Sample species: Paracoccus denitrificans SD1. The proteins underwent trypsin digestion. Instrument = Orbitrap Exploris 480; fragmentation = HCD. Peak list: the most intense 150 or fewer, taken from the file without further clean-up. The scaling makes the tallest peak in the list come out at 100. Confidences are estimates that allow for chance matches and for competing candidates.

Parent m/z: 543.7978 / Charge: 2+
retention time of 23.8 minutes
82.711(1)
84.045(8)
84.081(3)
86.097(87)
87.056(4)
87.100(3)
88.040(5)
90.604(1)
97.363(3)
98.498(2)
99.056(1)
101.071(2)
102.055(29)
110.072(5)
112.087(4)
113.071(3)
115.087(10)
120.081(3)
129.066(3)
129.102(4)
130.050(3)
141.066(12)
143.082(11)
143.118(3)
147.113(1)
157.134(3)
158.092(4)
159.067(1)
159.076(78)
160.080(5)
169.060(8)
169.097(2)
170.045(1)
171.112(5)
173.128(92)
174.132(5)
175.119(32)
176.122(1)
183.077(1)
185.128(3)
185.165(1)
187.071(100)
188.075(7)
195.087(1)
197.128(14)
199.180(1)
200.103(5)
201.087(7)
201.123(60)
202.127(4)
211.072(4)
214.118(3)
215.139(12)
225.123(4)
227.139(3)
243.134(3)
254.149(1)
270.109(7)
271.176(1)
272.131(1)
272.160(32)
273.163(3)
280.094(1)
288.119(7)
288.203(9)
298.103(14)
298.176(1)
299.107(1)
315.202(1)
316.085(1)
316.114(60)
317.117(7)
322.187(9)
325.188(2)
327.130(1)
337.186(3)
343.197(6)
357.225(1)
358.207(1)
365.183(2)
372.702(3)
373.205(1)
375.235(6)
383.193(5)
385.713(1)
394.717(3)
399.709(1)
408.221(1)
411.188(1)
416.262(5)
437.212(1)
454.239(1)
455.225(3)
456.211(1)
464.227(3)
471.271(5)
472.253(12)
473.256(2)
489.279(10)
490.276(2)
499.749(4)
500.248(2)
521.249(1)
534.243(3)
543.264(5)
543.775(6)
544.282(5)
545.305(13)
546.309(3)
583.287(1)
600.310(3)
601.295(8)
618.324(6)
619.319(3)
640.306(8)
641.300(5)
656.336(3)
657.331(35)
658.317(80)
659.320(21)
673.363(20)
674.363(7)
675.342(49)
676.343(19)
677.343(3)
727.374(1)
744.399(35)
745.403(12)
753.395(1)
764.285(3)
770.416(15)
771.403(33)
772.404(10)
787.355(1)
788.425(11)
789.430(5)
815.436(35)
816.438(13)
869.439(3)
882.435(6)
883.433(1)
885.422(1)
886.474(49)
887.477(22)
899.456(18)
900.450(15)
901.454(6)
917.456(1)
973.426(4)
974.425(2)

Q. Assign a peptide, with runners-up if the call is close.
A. SLAAAQEQIR (0.99)

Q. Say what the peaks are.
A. y1 175.119, y2 288.203, y3 416.262, y5 673.363, y5 2+ 337.186, y6 744.399, y6 2+ 372.702, y7 815.436, y7 2+ 408.221, y8 886.474, b2 201.123, b3 272.160, b4 343.197, y1-NH3 158.092, y2-NH3 271.176, y5-NH3 656.336, y6-NH3 727.374, y7-NH3 2+ 399.709, y8-NH3 869.439, b3-H2O 254.149, b4-H2O 325.188, a2 173.128, a4 315.202, internal-AAA 214.118, imm(E-H2O) 84.045, imm(L/I) 86.097, imm(Q) 101.071, imm(E) 102.055, imm(R-NH3) 112.087, imm(L/I) 13C 87.100, a2 13C 174.132, y1 13C 176.122, b2 13C 202.127, b3 13C 273.163, y6 2+ 13C 373.205, y5 13C 674.363, y6 13C 745.403, y7 13C 816.438, y8 13C 887.477

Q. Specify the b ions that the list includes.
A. b2, b3 and b4.

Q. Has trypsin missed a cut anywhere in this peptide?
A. It has none.